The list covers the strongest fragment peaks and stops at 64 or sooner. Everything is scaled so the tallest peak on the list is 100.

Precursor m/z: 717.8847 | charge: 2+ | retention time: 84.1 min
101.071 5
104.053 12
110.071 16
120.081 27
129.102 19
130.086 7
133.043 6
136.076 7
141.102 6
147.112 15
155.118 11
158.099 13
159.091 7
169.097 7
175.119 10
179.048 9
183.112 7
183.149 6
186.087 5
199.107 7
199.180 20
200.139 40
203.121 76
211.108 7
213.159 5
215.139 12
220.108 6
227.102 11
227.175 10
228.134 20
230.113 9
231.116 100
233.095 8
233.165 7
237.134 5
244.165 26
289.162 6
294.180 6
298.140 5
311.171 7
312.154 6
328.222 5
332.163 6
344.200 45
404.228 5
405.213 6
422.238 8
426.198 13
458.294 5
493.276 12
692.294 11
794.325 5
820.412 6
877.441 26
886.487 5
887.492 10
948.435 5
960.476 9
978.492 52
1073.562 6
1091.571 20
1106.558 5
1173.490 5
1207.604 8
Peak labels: y1 147.11; y2 294.18; y3 422.24; y4 493.28; y7 820.41; y8 877.44; y9 978.49; y10 1091.57; b2 231.12; b3 344.20; y1-H2O 129.10; y1-NH3 130.09; y3-H2O 404.23; y3-NH3 405.21; y9-H2O 960.48; y10-H2O 1073.56; a2 203.12; TP internal 199.11; II-CO internal 199.18; VI internal 213.16; IT internal 215.14; PE internal 227.10; II internal 227.18; PEA internal 298.14; IIT internal 328.22; PEAQ internal 426.20; Q immonium 101.07; M immonium 104.05; F immonium 120.08
Best match: MVIITGTPEAQFK, very strong
Modified residues: none
Molecular formula: C65H107N15O19S
Mass error: -2.8 ppm
Intensity explained: 63%
Bond coverage: 9 of 12
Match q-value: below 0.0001
From protein: Insulin-like growth factor 2 mRNA binding protein 2a (igf2bp2a, A0A8C4HY24)
Precursor neutral mass: 1433.755 Da

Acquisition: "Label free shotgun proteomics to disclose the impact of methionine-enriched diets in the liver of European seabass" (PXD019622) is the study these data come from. Species: Dicentrarchus labrax. Conditions of this sample: material: liver; time: 85 days of feeding. Protease: trypsin. The instrument in this experiment was Q Exactive.